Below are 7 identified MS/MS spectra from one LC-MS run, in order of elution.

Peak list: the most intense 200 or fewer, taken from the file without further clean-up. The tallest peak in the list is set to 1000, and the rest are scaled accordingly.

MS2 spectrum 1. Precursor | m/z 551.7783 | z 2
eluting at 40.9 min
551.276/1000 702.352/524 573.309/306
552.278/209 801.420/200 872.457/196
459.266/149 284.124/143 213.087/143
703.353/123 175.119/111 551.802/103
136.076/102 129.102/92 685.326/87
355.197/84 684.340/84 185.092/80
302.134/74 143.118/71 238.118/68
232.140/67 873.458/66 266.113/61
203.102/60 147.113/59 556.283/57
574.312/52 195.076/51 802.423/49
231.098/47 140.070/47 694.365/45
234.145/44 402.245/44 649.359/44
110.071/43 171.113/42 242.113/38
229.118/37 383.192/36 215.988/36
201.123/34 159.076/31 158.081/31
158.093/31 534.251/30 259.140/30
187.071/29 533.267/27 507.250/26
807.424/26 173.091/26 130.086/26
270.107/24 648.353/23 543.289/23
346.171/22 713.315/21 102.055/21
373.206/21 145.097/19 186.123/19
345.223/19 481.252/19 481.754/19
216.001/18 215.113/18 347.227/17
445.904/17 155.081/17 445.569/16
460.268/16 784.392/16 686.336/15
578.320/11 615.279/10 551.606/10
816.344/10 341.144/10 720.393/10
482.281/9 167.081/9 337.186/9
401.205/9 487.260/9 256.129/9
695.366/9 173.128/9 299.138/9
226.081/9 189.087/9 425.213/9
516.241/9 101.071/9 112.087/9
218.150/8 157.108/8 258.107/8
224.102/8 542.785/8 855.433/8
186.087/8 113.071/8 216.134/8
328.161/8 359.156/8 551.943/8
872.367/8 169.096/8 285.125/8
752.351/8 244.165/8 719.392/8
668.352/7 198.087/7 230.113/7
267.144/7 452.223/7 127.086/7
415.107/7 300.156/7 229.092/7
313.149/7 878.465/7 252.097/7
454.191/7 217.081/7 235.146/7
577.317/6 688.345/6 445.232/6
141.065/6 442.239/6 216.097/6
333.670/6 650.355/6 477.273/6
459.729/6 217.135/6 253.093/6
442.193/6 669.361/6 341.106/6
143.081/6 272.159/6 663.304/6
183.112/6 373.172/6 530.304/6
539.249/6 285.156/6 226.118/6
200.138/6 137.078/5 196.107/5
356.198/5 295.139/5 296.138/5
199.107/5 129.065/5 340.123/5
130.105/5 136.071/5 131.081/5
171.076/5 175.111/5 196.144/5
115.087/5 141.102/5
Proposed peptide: ETAVENGGIGR - confident
PTMs: none; Theoretical neutral mass: 1101.5415 Da; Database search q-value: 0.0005
Assigned peaks: 175.12 y1+; 232.14 y2+; 345.22 y3+; 402.25 y4+; 459.27 y5+; 573.31 y6+; 702.35 y7+; 801.42 y8+; 872.46 y9+; 487.26 y10++; 231.10 b2+; 302.13 b3+; 401.21 b4+; 157.11 y1-H2O+; 158.09 y1-NH3+; 215.11 y2-NH3+; 442.24 y5-NH3+; 556.28 y6-NH3+; 684.34 y7-H2O+; 685.33 y7-NH3+; 784.39 y8-NH3+; 855.43 y9-NH3+; 213.09 b2-H2O+; 284.12 b3-H2O+; 383.19 b4-H2O+; 102.06 a1+; 203.10 a2+; 373.21 a4+; 143.12 internal AV-CO; 145.10 internal TA-CO; 155.08 internal TA-H2O; 171.11 internal AV; 173.09 internal TA; 201.12 internal VE-CO; 229.09 internal NGG; 229.12 internal VE; 272.16 internal TAV; 285.16 internal GGIG; 300.16 internal AVE; 112.09 imm. R-NH3; 285.13 b3-H2O+ 13C; 460.27 y5+ 13C; 574.31 y6+ 13C; 703.35 y7+ 13C; 802.42 y8+ 13C; 873.46 y9+ 13C

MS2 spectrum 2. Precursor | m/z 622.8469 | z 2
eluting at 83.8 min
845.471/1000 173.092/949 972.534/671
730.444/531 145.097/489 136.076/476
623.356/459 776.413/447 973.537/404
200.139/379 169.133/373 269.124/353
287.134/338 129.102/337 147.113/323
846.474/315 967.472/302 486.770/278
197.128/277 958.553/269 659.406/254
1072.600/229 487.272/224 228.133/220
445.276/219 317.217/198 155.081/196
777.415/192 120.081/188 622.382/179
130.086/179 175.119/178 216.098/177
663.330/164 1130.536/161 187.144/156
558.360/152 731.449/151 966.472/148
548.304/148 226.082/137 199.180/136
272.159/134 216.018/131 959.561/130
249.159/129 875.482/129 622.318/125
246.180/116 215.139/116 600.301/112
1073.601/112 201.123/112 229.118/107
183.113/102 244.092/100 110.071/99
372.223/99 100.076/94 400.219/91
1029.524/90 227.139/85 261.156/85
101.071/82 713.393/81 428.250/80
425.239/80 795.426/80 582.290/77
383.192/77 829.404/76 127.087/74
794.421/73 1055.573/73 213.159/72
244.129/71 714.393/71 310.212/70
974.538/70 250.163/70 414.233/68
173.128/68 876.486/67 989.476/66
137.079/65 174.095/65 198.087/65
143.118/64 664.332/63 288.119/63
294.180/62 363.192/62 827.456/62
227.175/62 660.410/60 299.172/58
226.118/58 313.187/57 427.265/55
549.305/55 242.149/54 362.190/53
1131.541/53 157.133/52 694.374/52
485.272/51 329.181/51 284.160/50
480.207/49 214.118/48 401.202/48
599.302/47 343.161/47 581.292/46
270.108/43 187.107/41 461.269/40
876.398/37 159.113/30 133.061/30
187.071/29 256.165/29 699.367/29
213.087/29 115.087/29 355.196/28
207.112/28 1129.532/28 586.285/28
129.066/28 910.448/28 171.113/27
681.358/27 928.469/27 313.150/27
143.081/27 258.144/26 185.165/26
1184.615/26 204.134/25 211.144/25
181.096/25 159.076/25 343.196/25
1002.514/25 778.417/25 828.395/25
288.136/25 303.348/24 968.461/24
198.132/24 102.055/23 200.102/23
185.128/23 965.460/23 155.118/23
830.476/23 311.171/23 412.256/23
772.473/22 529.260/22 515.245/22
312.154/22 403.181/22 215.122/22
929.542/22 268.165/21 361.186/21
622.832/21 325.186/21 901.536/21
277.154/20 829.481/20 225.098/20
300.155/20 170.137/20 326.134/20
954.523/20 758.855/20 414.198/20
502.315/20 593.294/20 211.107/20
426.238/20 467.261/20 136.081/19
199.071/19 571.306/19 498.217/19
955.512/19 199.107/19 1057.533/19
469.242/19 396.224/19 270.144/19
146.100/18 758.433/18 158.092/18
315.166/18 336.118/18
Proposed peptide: ATNLDATIQAVK - confident
PTMs: none; Theoretical neutral mass: 1243.6772 Da; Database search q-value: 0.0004
Assigned peaks: 147.11 y1+; 246.18 y2+; 317.22 y3+; 445.28 y4+; 558.36 y5+; 659.41 y6+; 730.44 y7+; 845.47 y8+; 958.55 y9+; 1072.60 y10+; 173.09 b2+; 287.13 b3+; 400.22 b4+; 515.25 b5+; 586.29 b6+; 928.47 b9+; 129.10 y1-H2O+; 130.09 y1-NH3+; 427.27 y4-H2O+; 428.25 y4-NH3+; 827.46 y8-H2O+; 414.23 y8-H2O++; 1055.57 y10-NH3+; 155.08 b2-H2O+; 269.12 b3-H2O+; 270.11 b3-NH3+; 383.19 b4-NH3+; 498.22 b5-NH3+; 145.10 a2+; 372.22 a4+; 288.12 internal DAT; 299.17 internal QAV; 300.16 internal LDA; 311.17 internal TNL-H2O; 313.19 internal IQA; 325.19 internal TIQ-H2O; 329.18 internal TNL; 343.16 internal NLD; 343.20 internal TIQ; 401.20 internal LDAT; 412.26 internal IQAV; 414.20 internal NLDA; 101.07 imm. Q; 146.10 a2+ 13C; 174.10 b2+ 13C; 288.14 b3+ 13C; 660.41 y6+ 13C; 731.45 y7+ 13C; 846.47 y8+ 13C; 959.56 y9+ 13C; 1073.60 y10+ 13C

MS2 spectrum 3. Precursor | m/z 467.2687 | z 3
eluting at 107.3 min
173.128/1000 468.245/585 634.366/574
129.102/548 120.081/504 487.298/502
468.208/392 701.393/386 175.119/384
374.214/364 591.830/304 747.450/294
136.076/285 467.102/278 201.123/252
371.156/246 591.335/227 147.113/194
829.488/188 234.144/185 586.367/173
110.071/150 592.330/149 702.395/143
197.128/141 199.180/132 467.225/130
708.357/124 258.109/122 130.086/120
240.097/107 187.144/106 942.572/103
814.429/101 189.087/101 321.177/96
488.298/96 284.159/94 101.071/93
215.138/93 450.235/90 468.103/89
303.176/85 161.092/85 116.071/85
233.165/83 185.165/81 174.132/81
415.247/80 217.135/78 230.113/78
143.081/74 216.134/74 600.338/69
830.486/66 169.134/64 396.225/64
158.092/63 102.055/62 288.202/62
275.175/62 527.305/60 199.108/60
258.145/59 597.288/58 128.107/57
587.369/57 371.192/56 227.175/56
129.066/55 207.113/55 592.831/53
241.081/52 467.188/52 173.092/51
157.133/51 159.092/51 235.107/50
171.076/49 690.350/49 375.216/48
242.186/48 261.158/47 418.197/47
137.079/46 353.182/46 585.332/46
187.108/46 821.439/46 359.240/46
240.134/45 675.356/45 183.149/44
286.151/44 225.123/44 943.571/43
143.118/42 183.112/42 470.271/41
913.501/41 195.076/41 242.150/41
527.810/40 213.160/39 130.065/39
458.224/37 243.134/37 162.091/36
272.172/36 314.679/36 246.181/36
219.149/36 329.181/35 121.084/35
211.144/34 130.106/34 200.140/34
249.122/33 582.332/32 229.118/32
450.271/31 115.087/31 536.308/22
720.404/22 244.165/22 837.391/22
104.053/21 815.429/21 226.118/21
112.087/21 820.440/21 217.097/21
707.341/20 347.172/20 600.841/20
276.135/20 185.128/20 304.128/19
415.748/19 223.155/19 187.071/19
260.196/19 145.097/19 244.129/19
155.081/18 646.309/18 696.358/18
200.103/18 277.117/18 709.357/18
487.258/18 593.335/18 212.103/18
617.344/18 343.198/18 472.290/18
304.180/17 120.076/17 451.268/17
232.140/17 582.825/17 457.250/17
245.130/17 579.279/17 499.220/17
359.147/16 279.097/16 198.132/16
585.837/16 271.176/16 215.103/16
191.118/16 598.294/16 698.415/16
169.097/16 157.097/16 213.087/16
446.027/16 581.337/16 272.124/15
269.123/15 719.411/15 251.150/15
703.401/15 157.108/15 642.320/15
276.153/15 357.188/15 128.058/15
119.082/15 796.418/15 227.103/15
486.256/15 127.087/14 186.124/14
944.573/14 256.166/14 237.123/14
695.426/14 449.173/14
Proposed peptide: SLQEIKDVLAQR - confident
PTMs: none; Theoretical neutral mass: 1398.7831 Da; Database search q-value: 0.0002
Assigned peaks: 175.12 y1+; 303.18 y2+; 374.21 y3+; 487.30 y4+; 586.37 y5+; 701.39 y6+; 829.49 y7+; 415.25 y7++; 942.57 y8+; 536.31 y9++; 600.34 y10++; 201.12 b2+; 329.18 b3+; 458.22 b4+; 814.43 b7+; 913.50 b8+; 457.25 b8++; 157.11 y1-H2O+; 158.09 y1-NH3+; 286.15 y2-NH3+; 357.19 y3-NH3+; 470.27 y4-NH3+; 527.31 y9-H2O++; 591.34 y10-H2O++; 591.83 y10-NH3++; 183.11 b2-H2O+; 796.42 b7-H2O+; 173.13 a2+; 343.20 internal KDV; 353.18 internal LQE-H2O; 371.19 internal LQE; 486.26 internal EIKD; 101.07 imm. Q; 102.06 imm. E; 112.09 imm. R-NH3; 174.13 a2+ 13C; 304.18 y2+ 13C; 375.22 y3+ 13C; 415.75 y7++ 13C; 488.30 y4+ 13C; 527.81 y9-H2O++ 13C; 587.37 y5+ 13C; 592.33 y10-NH3++ 13C; 592.83 y10-NH3++ 13C2; 593.34 y10-NH3++ 13C3; 600.84 y10++ 13C; 702.40 y6+ 13C; 703.40 y6+ 13C2; 815.43 b7+ 13C; 830.49 y7+ 13C; 943.57 y8+ 13C; 944.57 y8+ 13C2

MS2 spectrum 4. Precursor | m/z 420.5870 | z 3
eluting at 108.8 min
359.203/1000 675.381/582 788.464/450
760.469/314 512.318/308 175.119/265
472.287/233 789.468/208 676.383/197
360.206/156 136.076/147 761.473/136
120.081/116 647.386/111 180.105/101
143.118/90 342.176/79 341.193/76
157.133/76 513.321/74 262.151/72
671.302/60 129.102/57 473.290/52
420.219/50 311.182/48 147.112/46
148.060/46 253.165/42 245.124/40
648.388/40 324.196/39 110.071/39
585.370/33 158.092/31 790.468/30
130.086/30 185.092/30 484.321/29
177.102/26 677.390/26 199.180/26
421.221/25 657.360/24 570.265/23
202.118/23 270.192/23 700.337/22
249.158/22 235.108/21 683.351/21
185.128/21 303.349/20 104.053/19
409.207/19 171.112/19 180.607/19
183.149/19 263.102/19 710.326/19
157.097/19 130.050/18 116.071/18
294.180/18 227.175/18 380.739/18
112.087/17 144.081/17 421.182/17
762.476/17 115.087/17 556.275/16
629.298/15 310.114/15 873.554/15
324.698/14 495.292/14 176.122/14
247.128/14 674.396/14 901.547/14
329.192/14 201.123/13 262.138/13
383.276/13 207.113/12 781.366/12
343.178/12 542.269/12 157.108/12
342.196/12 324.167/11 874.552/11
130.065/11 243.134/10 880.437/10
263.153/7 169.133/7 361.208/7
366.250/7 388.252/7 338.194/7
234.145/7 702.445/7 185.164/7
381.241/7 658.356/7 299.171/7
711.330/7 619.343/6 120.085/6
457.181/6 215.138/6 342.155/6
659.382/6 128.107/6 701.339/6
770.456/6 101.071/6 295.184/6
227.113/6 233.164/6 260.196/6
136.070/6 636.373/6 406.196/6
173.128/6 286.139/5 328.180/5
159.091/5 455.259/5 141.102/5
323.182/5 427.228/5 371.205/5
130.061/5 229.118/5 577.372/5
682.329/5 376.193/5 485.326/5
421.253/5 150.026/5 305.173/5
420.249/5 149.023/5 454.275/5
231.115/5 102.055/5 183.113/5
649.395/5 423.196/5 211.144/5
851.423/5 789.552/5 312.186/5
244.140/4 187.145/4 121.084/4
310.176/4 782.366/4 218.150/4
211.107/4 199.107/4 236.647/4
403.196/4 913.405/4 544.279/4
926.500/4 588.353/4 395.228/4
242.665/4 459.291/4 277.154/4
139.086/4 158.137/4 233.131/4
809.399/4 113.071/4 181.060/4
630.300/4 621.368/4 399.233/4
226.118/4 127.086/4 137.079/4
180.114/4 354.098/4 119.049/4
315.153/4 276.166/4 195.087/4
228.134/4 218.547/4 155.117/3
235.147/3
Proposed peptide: IRLEYIIPSR - confident
PTMs: none; Theoretical neutral mass: 1258.7398 Da; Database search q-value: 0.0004
Assigned peaks: 175.12 y1+; 262.15 y2+; 359.20 y3+; 180.11 y3++; 472.29 y4+; 236.65 y4++; 585.37 y5+; 270.19 b2+; 383.28 b3+; 512.32 b4+; 675.38 b5+; 338.19 b5++; 788.46 b6+; 901.55 b7+; 157.11 y1-H2O+; 158.09 y1-NH3+; 244.14 y2-H2O+; 245.12 y2-NH3+; 341.19 y3-H2O+; 342.18 y3-NH3+; 454.28 y4-H2O+; 455.26 y4-NH3+; 228.13 y4-NH3++; 253.17 b2-NH3+; 127.09 b2-NH3++; 366.25 b3-NH3+; 495.29 b4-NH3+; 329.19 b5-H2O++; 770.46 b6-H2O+; 484.32 a4+; 647.39 a5+; 760.47 a6+; 873.55 a7+; 157.10 internal PS-CO; 183.15 internal IP-CO; 185.09 internal PS; 199.18 internal II-CO; 211.14 internal IP; 215.14 internal LE-CO; 227.18 internal II; 243.13 internal LE; 249.16 internal YI-CO; 277.15 internal YI; 399.23 internal RLE; 406.20 internal LEY; 102.06 imm. E; 112.09 imm. R-NH3; 136.08 imm. Y; 137.08 imm. Y 13C; 176.12 y1+ 13C; 180.61 y3++ 13C; 263.15 y2+ 13C; 342.20 y3-H2O+ 13C; 343.18 y3-NH3+ 13C; 360.21 y3+ 13C; 361.21 y3+ 13C2; 473.29 y4+ 13C; 485.33 a4+ 13C; 513.32 b4+ 13C; 648.39 a5+ 13C; 649.40 a5+ 13C2; 676.38 b5+ 13C; 677.39 b5+ 13C2; 761.47 a6+ 13C; 762.48 a6+ 13C2; 789.47 b6+ 13C; 790.47 b6+ 13C2; 874.55 a7+ 13C

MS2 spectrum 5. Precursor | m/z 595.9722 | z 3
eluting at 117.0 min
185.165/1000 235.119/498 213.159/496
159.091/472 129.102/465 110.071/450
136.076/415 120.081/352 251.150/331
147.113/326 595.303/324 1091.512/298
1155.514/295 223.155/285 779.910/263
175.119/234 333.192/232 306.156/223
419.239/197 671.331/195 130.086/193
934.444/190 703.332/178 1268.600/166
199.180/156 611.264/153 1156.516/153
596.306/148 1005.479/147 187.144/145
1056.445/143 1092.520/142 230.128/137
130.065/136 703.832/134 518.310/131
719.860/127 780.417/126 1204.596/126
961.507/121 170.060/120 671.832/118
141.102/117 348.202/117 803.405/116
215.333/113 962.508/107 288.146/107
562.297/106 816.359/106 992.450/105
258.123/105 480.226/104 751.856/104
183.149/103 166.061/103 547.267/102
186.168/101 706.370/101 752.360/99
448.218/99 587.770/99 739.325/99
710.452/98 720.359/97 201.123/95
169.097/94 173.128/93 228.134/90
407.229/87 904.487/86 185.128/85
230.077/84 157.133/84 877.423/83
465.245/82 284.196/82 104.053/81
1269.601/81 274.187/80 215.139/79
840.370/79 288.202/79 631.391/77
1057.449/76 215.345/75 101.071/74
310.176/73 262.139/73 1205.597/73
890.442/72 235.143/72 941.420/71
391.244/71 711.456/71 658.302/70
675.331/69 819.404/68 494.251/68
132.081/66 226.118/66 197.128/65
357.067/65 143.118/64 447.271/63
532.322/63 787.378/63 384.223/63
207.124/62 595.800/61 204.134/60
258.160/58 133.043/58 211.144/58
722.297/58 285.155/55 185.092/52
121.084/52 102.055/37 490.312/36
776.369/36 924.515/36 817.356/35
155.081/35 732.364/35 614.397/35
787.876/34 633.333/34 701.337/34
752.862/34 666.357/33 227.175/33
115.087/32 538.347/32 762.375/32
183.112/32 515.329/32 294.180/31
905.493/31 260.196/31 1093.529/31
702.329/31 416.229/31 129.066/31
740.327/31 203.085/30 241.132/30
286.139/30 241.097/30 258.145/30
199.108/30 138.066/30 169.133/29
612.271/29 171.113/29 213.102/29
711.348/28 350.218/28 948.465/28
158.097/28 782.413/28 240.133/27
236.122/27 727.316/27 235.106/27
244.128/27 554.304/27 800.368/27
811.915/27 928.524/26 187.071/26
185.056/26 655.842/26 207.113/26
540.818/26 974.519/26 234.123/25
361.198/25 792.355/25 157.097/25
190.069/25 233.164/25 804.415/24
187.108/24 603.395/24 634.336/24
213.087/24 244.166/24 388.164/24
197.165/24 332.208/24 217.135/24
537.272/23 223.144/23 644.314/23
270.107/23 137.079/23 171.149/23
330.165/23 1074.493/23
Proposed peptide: VLAPHIVDTTQMM(ox)WK - probable; VLAPHIVDTTQM(ox)MWK - unlikely
Too few site-determining ions to place the modification firmly.
PTMs: oxidation on M13; Theoretical neutral mass: 1784.8953 Da; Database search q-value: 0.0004
Assigned peaks under the best match: 147.11 y1+; 333.19 y2+; 480.23 y3+; 611.26 y4+; 739.33 y5+; 840.37 y6+; 941.42 y7+; 1056.45 y8+; 1155.51 y9+; 1268.60 y10+; 703.33 y11++; 751.86 y12++; 787.38 y13++; 213.16 b2+; 284.20 b3+; 518.31 b5+; 631.39 b6+; 129.10 y1-H2O+; 130.09 y1-NH3+; 416.23 y3-CH4SO+; 547.27 y4-CH4SO+; 675.33 y5-CH4SO+; 722.30 y5-NH3+; 776.37 y6-CH4SO+; 877.42 y7-CH4SO+; 992.45 y8-CH4SO+; 1091.51 y9-CH4SO+; 1204.60 y10-CH4SO+; 671.33 y11-CH4SO++; 719.86 y12-CH4SO++; 928.52 b9-H2O+; 185.17 a2+; 490.31 a5+; 603.40 a6+; 306.16 internal APH; 348.20 internal PHI; 350.22 internal HIV; 419.24 internal LAPH; 447.27 internal PHIV; 465.25 internal HIVD; 562.30 internal PHIVD; 101.07 imm. Q; 104.05 imm. M; 110.07 imm. H; 159.09 imm. W; 186.17 a2+ 13C; 612.27 y4+ 13C; 671.83 y11-CH4SO++ 13C; 703.83 y11++ 13C; 720.36 y12-CH4SO++ 13C; 740.33 y5+ 13C; 752.36 y12++ 13C; 752.86 y12++ 13C2; 787.88 y13++ 13C; 1057.45 y8+ 13C; 1092.52 y9-CH4SO+ 13C; 1093.53 y9-CH4SO+ 13C2; 1156.52 y9+ 13C; 1205.60 y10-CH4SO+ 13C; 1269.60 y10+ 13C

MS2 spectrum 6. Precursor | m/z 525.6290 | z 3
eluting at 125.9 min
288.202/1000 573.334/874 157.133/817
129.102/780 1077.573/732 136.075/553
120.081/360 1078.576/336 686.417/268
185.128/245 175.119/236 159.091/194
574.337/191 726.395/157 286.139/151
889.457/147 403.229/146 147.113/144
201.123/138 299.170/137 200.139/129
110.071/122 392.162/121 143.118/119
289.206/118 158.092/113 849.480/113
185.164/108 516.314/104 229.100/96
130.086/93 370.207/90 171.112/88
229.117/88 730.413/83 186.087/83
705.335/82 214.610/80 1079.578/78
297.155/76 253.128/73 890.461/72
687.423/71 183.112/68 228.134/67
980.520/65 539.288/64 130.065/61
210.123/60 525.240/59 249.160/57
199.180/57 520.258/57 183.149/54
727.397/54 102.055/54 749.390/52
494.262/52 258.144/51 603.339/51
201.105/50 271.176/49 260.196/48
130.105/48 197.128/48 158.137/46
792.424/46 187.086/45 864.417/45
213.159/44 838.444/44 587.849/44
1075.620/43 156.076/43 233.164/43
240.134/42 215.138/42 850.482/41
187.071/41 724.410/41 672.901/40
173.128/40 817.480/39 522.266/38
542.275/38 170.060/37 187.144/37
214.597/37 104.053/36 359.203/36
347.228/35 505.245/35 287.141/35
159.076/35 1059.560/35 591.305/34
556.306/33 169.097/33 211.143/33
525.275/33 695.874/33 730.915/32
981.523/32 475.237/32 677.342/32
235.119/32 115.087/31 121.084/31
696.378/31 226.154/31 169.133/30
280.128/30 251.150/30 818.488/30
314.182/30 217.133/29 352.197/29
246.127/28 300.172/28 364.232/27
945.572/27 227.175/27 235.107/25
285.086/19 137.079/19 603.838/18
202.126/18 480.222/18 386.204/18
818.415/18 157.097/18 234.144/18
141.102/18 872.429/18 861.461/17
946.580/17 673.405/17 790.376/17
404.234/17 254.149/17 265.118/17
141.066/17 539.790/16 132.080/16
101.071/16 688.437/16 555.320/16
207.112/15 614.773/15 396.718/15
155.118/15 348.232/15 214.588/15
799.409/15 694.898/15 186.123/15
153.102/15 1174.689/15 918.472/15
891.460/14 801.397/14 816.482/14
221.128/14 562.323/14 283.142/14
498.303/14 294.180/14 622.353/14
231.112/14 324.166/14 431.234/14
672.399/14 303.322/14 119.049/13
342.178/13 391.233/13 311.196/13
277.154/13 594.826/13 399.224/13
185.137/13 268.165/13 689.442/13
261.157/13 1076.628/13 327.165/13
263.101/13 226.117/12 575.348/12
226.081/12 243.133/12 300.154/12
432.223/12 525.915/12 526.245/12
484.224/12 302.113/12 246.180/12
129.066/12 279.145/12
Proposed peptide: ALNAKPMYLGLDLR - confident
PTMs: none; Theoretical neutral mass: 1573.8650 Da; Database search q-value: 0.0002
Assigned peaks: 175.12 y1+; 288.20 y2+; 403.23 y3+; 516.31 y4+; 573.33 y5+; 686.42 y6+; 849.48 y7+; 980.52 y8+; 1077.57 y9+; 539.29 y9++; 603.34 y10++; 695.87 y12++; 185.13 b2+; 299.17 b3+; 370.21 b4+; 498.30 b5+; 726.40 b7+; 889.46 b8+; 1059.56 b10+; 158.09 y1-NH3+; 386.20 y3-NH3+; 555.32 y5-H2O+; 556.31 y5-NH3+; 594.83 y10-NH3++; 352.20 b4-H2O+; 872.43 b8-NH3+; 157.13 a2+; 271.18 a3+; 861.46 a8+; 143.12 internal LG-CO; 171.11 internal LG; 186.09 internal NA; 200.14 internal AK; 201.11 internal PM-CO; 201.12 internal LD-CO; 226.15 internal KP; 228.13 internal LN; 229.10 internal PM; 229.12 internal LD; 249.16 internal YL-CO; 277.15 internal YL; 286.14 internal GLD; 314.18 internal NAK; 392.16 internal PMY; 399.22 internal LGLD; 505.25 internal PMYL; 520.26 internal KPMY; 104.05 imm. M; 136.08 imm. Y; 137.08 imm. Y 13C; 158.14 a2+ 13C; 202.13 internal LD-CO 13C; 287.14 internal GLD 13C; 289.21 y2+ 13C; 300.17 b3+ 13C; 404.23 y3+ 13C; 539.79 y9++ 13C; 574.34 y5+ 13C; 603.84 y10++ 13C; 687.42 y6+ 13C; 696.38 y12++ 13C; 727.40 b7+ 13C; 850.48 y7+ 13C; 890.46 b8+ 13C; 891.46 b8+ 13C2; 981.52 y8+ 13C; 1078.58 y9+ 13C; 1079.58 y9+ 13C2

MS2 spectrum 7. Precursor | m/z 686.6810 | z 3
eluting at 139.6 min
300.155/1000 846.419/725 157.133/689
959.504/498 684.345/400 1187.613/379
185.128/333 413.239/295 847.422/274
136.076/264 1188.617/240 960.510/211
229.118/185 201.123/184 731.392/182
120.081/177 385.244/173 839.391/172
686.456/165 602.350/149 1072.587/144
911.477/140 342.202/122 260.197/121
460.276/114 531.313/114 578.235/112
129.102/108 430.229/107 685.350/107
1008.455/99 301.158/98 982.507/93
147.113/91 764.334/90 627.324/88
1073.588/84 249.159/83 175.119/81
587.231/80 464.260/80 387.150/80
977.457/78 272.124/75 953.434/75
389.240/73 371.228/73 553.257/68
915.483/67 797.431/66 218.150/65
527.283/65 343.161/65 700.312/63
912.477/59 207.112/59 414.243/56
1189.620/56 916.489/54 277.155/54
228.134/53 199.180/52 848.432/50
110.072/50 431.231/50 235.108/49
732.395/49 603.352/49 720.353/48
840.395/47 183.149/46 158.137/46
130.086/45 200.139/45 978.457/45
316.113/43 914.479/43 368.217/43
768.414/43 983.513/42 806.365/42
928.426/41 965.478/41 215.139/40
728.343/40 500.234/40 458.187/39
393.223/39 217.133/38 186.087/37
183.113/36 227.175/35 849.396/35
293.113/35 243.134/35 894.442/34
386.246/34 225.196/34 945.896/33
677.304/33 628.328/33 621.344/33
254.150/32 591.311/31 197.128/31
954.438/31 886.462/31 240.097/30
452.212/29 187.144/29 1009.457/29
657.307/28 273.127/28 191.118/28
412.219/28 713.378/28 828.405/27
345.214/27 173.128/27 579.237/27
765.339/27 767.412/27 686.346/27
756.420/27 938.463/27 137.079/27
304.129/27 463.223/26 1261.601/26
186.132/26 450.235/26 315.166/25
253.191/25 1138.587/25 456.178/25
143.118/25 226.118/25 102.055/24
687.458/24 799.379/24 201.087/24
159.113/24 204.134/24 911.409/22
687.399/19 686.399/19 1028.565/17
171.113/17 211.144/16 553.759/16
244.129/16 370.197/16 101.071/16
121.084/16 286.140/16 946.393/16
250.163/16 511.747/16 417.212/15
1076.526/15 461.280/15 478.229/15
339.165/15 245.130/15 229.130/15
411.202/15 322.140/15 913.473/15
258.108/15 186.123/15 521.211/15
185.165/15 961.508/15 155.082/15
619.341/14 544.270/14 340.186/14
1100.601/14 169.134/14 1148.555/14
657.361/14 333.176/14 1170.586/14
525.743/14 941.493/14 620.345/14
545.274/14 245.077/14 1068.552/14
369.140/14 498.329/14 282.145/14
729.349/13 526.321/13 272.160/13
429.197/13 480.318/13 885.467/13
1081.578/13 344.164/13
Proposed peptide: DKAYIEEQVANLGYAFAR - confident
PTMs: none; Theoretical neutral mass: 2057.0218 Da; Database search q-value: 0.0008
Assigned peaks: 175.12 y1+; 393.22 y3+; 464.26 y4+; 627.32 y5+; 684.35 y6+; 797.43 y7+; 911.48 y8+; 982.51 y9+; 1081.58 y10+; 244.13 b2+; 315.17 b3+; 478.23 b4+; 591.31 b5+; 720.35 b6+; 849.40 b7+; 977.46 b8+; 1076.53 b9+; 1261.60 b11+; 229.13 y2-NH3+; 894.44 y8-NH3+; 965.48 y9-NH3+; 226.12 b2-H2O+; 450.24 a4+; 101.07 imm. Q; 102.06 imm. E; 120.08 imm. F; 136.08 imm. Y; 121.08 imm. F 13C; 137.08 imm. Y 13C; 628.33 y5+ 13C; 685.35 y6+ 13C; 912.48 y8+ 13C; 913.47 y8+ 13C2; 978.46 b8+ 13C; 983.51 y9+ 13C

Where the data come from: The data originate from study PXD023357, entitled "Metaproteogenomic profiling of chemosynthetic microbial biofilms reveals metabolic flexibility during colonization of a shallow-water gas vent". Conditions of this sample: organism: microbial mat metagenome (Epsilon- and Gammaproteobacteria); material: filamentous microbial biofilm; setting: shallow-water marine gas vent, about 3 m depth; extract: total protein, Laemmli buffer and urea, in-gel trypsin digest; method: label-free nanoLC-MS/MS, C18, Q Exactive HF, data-dependent acquisition. Digestion was done with trypsin.